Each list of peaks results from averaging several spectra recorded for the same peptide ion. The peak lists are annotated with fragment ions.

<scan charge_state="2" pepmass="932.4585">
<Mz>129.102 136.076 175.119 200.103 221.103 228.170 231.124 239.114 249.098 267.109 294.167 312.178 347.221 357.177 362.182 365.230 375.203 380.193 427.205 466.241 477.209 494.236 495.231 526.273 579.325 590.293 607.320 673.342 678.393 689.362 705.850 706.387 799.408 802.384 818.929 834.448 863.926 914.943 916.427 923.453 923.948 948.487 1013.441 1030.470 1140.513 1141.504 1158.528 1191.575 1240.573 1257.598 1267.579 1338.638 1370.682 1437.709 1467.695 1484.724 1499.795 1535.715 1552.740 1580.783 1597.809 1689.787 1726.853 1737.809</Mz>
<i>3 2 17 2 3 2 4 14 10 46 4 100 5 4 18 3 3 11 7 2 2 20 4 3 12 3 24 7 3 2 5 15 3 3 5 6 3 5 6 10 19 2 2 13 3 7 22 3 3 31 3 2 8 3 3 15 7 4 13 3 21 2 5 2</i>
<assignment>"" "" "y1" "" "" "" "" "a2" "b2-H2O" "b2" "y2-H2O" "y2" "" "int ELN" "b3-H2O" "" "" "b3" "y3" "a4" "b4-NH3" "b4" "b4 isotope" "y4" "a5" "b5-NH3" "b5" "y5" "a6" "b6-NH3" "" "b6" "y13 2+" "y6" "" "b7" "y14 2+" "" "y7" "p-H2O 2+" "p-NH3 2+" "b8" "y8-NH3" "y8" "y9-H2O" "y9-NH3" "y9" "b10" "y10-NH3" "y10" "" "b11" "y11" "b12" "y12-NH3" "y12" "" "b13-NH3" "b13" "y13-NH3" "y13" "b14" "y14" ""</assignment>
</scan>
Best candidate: HELNIVQNNEFVDHR (confidence 99%)
Calculated monoisotopic mass: 1862.9024 Da
Share of listed intensity explained: 91%
Bonds covered: 14 of 14
From protein: Formyltetrahydrofolate deformylase (purU, P37051)
Protein positions: 30-44
Species: Escherichia coli
Order not fixed by the main ion series: none

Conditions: Sampled organism(s): Escherichia coli. Spectra were acquired by HCD fragmentation.